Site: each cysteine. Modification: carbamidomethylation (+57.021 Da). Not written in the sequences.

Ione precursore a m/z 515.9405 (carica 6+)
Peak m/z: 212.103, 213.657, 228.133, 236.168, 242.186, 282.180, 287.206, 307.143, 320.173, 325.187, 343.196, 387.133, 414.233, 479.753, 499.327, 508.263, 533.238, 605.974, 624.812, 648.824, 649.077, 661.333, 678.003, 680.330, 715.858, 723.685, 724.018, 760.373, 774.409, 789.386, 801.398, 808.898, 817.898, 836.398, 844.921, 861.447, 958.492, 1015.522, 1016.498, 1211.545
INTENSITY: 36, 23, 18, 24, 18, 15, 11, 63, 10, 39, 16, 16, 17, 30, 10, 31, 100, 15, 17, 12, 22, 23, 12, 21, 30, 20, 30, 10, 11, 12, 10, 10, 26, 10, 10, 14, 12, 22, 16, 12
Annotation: nothing assigned
Interpretation: no peptide assigned

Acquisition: Sample: Brassica oleracea var. botrytis. The instrument in this experiment was Q Exactive.